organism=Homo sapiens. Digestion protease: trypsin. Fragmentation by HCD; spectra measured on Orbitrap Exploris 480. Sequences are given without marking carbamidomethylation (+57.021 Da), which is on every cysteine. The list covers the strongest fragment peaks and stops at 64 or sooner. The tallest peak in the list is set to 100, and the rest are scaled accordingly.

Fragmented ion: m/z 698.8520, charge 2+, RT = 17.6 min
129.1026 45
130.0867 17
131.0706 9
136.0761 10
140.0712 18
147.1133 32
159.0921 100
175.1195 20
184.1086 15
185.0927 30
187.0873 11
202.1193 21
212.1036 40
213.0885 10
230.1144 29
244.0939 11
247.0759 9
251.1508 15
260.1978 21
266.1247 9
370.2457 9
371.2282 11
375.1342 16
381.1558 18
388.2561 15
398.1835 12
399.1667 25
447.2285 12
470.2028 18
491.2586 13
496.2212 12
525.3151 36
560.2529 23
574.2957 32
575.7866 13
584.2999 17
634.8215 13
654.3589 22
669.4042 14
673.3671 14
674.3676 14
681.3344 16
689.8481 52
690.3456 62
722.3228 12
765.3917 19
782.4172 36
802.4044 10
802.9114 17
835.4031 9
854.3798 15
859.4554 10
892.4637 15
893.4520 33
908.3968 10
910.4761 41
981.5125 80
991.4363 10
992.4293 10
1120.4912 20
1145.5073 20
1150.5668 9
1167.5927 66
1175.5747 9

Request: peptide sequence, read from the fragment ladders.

The precursor at m/z 698.8520, charge 2+, has a neutral mass of 1395.689 Da.

y series, reading in from the C-terminus, initial value water plus a proton (19.018):
y1 147.1133: +128.0955 = K
y2 260.1978: +113.0845 = L/I
y3 388.2561: +128.0583 = Q
y4 525.3151: +137.0590 = H
y5 654.3589: +129.0438 = E
y6 782.4172: +128.0583 = Q
y7 910.4761: +128.0589 = Q
y8 981.5125: +71.0364 = A
y9 1167.5927: +186.0802 = W
From: last y ion; to: whole peptide (MH+); difference: 229.10 = possibly Q + T

Sequence with mass gaps: {229.10}WAQQEHQLK. I and L are not distinguished.

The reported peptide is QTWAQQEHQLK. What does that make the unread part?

Gap 229.10 -> QT (229.106)
Total: 1395.690 Da calculated, 1395.689 Da from the precursor.

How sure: 0.99
Marked peaks: y1 147.11; y2 260.20; y3 388.26; y4 525.32; y5 654.36; y6 782.42; y7 910.48; y8 981.51; y8²⁺ 491.26; y9 1167.59; y9²⁺ 584.30; y10²⁺ 634.82; b2 230.11; y1-H2O 129.10; y1-NH3 130.09; y3-H2O 370.25; y3-NH3 371.23; y6-NH3 765.39; y7-H2O 892.46; y7-NH3 893.45; y7-NH3²⁺ 447.23; y9-NH3 1150.57; y9-NH3²⁺ 575.79; b2-H2O 212.10; b2-NH3 213.09; b3-H2O 398.18; b3-NH3 399.17; b4-NH3 470.20; b7-H2O 854.38; b8-H2O 991.44; b8-NH3 992.43; b8-H2O²⁺ 496.22; b9-NH3 1120.49; b9-H2O²⁺ 560.25; a2 202.12; p-H2O²⁺ 689.85; p-NH3²⁺ 690.35; HQ internal 266.12; Imm-W 159.09